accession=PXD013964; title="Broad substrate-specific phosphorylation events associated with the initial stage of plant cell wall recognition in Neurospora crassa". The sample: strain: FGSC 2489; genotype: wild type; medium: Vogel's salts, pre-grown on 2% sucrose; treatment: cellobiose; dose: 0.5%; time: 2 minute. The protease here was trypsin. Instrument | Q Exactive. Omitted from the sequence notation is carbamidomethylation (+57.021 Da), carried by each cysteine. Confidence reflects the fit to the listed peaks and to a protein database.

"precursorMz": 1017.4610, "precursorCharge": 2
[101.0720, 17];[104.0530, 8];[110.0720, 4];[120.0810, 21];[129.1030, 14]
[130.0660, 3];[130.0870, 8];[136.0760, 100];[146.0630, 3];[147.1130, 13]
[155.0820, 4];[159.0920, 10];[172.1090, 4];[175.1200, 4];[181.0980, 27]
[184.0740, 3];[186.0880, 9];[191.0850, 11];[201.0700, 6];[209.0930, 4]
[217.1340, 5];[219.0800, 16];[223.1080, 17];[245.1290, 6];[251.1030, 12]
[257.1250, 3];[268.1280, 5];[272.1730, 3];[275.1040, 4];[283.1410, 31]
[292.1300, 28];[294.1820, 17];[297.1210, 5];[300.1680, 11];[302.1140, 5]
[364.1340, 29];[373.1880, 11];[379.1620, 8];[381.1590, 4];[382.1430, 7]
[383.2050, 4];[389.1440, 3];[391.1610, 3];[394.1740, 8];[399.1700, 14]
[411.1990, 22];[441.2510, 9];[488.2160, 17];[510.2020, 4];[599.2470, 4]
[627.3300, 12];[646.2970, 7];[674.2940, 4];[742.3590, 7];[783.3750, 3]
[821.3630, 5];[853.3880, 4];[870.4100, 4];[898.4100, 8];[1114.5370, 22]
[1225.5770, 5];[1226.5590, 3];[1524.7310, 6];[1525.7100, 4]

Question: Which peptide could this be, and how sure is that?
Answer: MSYQPGQQPFQDWFFK, probability 99%

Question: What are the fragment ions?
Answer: 101.0720 imm(Q), 104.0530 imm(M), 120.0810 imm(F), 129.1030 y1-18, 130.0870 y1-17, 136.0760 imm(Y), 147.1130 y1, 155.0820 int PG, 159.0920 imm(W), 186.0880 int GQ, 191.0850 a2, 201.0700 b2-18, 217.1340 int PF-28, 219.0800 b2, 223.1080 int SY-28, 245.1290 int PF, 251.1030 int SY, 257.1250 int QQ, 283.1410 int QPG, 292.1300 int YQ, 294.1820 y2, 302.1140 int DW, 364.1340 b3-18, 373.1880 int QPF, 379.1620 int SYQ, 382.1430 b3, 391.1610 int FQD, 411.1990 int QPGQ, 441.2510 y3, 488.2160 int PFQD, 510.2020 b4, 627.3300 y4, 674.2940 int PFQDW, 742.3590 y5, 821.3630 int PFQDWF, 853.3880 y6-17, 870.4100 y6, 1114.5370 y8, 1225.5770 y9-17, 1524.7310 y12

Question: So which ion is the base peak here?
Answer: m/z 136.0760 is identified as imm(Y), representing the immonium ion of tyrosine.

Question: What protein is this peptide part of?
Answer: tRNA ligase (NCU04410, Q7RZ64), residues 305 to 320.

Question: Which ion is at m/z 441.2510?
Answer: m/z 441.2510: y3, the last 3 residues (FFK), charge 1+.